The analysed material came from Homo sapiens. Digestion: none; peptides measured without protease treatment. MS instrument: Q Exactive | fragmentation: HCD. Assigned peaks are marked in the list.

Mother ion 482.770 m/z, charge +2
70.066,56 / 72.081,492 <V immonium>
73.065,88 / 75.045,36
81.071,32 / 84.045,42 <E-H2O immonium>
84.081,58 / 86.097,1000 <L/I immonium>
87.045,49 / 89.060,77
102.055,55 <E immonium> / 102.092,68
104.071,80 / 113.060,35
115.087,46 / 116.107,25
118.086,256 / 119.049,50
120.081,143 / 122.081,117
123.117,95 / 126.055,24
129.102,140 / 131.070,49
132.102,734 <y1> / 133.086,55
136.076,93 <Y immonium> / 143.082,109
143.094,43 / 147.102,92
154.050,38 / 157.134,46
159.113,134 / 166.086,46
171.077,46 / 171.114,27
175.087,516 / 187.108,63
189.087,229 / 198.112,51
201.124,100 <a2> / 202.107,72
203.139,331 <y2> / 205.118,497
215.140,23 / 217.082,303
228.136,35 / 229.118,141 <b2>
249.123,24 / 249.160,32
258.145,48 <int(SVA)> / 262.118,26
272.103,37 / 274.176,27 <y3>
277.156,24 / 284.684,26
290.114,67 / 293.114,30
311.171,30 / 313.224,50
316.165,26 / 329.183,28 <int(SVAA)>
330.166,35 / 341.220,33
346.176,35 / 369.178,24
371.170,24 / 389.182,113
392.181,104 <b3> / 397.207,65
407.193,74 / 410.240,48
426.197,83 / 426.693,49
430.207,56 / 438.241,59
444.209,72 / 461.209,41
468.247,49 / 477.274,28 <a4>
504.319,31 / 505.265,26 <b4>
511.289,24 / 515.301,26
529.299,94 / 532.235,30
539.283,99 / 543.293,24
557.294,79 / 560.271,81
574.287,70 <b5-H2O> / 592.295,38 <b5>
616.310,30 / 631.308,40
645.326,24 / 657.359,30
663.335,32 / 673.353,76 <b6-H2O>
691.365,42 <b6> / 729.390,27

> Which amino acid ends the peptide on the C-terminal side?
L/I, that is, leucine or isoleucine.

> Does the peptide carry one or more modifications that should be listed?
Negative.

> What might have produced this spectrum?
VEYISVAAL [high]

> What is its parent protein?
Solute carrier family 25 member 32 (SLC25A32, Q9H2D1), residues 225 to 233.

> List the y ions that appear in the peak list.
y1, y2 and y3.

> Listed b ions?
b2, b3, b4, b5 and b6.

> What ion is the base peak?
What appears at m/z 86.097 is L/I immonium, namely the immonium ion of leucine or isoleucine.